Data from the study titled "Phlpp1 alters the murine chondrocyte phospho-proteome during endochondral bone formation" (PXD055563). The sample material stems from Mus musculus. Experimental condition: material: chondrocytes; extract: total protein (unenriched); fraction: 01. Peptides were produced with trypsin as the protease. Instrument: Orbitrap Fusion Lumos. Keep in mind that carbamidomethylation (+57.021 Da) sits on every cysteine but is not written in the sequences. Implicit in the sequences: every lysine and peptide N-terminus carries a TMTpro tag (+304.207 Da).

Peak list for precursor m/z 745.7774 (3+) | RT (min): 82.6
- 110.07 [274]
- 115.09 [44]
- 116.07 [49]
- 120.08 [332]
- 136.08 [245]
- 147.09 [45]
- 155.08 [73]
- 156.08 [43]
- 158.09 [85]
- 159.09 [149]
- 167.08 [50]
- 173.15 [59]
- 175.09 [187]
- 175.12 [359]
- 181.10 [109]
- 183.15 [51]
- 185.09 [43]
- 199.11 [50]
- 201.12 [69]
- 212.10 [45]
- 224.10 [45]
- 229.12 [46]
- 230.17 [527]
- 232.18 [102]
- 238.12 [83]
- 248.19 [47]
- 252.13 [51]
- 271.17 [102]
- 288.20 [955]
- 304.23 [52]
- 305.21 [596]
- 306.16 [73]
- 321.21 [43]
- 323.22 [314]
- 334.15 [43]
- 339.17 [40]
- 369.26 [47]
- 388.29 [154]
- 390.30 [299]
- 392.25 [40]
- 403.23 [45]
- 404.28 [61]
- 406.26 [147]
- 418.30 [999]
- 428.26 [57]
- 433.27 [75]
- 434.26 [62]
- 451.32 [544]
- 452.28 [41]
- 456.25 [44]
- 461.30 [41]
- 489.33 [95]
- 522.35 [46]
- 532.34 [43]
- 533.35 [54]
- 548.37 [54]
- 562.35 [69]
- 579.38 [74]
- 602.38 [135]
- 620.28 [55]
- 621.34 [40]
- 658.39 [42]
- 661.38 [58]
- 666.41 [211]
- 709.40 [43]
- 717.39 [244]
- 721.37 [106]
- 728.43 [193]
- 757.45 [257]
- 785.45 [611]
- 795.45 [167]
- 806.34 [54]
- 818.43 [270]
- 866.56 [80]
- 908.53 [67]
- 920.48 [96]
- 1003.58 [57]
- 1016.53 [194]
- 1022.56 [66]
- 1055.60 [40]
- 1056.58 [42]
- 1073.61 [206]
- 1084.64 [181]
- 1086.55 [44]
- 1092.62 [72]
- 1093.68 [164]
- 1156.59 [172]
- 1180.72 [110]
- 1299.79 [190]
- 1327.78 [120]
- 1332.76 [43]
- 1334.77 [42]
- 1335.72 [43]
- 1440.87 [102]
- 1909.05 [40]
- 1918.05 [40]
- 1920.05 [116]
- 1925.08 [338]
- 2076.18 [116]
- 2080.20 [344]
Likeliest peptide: KELNSFLESQK (99%)
PTMs: only the fixed ones
Elemental formula: C82[13C]21H170N18[15N]6O29
Mass error: +0.5 ppm
Matched intensity: 21%
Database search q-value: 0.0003
Protein match: Serine/threonine-protein kinase TAO1 (Taok1, Q5F2E8)
Residues: 546-556
Taxon: Mus musculus
Residues whose order the peaks leave open: L3-N4
Peak annotations:
451.32 y1
579.38 y2
666.41 y3
795.45 y4
908.53 y5
1055.60 y6
369.26 b1^2
866.56 b2
1093.68 b4
1180.72 b5
1327.78 b6
1440.87 b7
562.35 y2-NH3
1299.79 a6
120.08 imm F
305.21 intact tag